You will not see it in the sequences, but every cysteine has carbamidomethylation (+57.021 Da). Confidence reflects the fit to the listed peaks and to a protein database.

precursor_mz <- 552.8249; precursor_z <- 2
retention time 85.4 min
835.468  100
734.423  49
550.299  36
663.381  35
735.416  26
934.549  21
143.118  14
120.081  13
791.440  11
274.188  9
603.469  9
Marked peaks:
120.081	imm. F
143.118	a2+
274.188	y2+
550.299	y4+
663.381	y5+
734.423	y6+
835.468	y7+
934.549	y8+
Best hit: GLVTALFEVR, 99%
Modifications: none | Formula: C51H85N13O14 | Theoretical neutral mass: 1103.6339 Da | Mass error: +1.2 ppm | Explained intensity: 86% | Cleavages seen: 6 of 9 | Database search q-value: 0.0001 | Precursor neutral mass: 1103.635 Da | Order not fixed by the main ion series: G1-L2, F7-E8, V9-R10

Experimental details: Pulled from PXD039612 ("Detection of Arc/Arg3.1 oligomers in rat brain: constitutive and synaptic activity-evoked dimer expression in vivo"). The sample originates from Rattus norvegicus. The protease used was trypsin. For these measurements the instrument was Orbitrap Exploris 480 and fragmentation was done by HCD.